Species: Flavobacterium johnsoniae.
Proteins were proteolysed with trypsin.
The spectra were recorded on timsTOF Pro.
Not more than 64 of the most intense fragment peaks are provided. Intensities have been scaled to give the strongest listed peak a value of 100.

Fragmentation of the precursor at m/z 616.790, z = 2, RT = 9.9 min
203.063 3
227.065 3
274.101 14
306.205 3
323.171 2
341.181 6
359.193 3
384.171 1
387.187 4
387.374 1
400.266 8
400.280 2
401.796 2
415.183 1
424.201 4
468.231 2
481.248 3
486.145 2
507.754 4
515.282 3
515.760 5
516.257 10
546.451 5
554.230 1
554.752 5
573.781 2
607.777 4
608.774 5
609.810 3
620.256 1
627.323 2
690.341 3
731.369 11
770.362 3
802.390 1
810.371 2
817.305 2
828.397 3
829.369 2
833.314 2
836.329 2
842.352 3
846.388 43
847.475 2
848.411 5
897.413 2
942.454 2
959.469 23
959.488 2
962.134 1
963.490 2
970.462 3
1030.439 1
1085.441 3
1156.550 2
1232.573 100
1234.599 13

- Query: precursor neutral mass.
  It is 1231.565 Da, since (m/z − 1.00728) × 2 gives that value.

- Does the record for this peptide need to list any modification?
  Negative.

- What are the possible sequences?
  #1 SDAIDDTDPKR | 99%

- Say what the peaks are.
  203.063: b2, 274.101: b3, 341.181: internal-DPK, 359.193: a4, 387.187: b4, 400.266: y3, 415.183: y7-NH3^2+, 515.760: y9^2+, 607.777: parent-H2O^2+, 731.369: y6, 828.397: y7-H2O, 829.369: y7-NH3, 833.314: b8, 846.388: y7, 942.454: y8-NH3, 959.488: y8, 1232.573: parent